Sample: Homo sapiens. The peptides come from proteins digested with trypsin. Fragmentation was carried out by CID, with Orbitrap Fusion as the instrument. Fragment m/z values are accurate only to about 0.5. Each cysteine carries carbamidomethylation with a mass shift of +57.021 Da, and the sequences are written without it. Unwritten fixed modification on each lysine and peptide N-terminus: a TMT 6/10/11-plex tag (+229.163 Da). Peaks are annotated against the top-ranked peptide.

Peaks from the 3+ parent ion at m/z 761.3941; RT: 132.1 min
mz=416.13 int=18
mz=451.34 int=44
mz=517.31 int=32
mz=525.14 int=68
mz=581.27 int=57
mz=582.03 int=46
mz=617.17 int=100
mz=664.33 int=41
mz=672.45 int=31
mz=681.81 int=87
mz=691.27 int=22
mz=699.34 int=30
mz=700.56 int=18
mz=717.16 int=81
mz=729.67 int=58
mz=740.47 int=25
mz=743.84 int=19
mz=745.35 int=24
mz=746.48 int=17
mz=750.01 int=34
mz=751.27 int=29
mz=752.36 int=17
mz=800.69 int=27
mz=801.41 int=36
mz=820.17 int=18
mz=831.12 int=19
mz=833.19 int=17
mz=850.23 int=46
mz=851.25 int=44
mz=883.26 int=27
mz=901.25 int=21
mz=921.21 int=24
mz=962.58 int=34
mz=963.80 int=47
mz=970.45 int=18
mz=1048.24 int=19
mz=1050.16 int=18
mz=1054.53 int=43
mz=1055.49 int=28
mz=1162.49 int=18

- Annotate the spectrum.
  b10^2 617.17; b11^2 681.81; b12^2 717.16; b9^2 581.27; y7 850.23; b18^2 1054.53; y5 664.33; y4 517.31; b11-H2O^2 672.45; b13-H2O^2 751.27; b15^2 or b7-H2O 883.26; y6-H2O 745.35; y12^2 691.27; b7 901.25; y3 416.13; y18^2 970.45

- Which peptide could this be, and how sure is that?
  NDATAQAFLAEASVM[+15.9949]TQLR (confidence 99%)